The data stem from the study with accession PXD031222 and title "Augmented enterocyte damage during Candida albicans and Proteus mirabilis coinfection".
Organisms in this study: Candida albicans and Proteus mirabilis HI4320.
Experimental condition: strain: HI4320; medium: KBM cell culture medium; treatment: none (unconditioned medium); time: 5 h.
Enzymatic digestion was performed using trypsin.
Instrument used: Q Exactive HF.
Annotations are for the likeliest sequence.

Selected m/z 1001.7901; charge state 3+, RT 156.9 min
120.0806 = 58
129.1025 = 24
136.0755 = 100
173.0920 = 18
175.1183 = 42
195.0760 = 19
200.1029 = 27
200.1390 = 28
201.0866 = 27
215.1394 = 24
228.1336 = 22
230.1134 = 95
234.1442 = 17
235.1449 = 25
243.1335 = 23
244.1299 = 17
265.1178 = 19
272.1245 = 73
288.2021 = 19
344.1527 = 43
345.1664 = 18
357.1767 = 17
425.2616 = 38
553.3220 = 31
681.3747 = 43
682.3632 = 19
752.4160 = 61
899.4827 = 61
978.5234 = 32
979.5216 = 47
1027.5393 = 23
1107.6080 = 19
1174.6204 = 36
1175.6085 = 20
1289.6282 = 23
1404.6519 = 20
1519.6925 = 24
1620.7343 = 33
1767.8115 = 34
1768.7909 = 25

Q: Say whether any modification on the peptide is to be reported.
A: The answer is no.

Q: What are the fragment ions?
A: 175.1183 y1 +R, 288.2021 y2 +L, 425.2616 y3 +H, 553.3220 y4 +Q, 681.3747 y5 +Q, 752.4160 y6 +A, 899.4827 y7 +F, 1027.5393 y8 +Q, 1174.6204 y9 +F, 1289.6282 y10 +D, 1404.6519 y11 +D, 1519.6925 y12 +D, 1620.7343 y13 +T, 1767.8115 y14 +F, 272.1245 b3 +GDV, 244.1299 a3, 173.0920 int AE-CO, 200.1029 int QA, 201.0866 int AE, 215.1394 int EL-CO, 243.1335 int EL, 265.1178 int YT, 120.0806 imm(F), 136.0755 imm(Y)

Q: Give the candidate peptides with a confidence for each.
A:
* GDVYTGMQAAELFTDDDFQFAQQHLR (prob. 99%)

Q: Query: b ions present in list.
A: b3.

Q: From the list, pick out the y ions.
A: y1, y2, y3, y4, y5, y6, y7, y8, y9, y10, y11, y12, y13 and y14.

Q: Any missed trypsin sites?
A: No site was missed.

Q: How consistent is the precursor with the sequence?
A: The error is -0.7 ppm, given a calculated m/z of 1001.7908.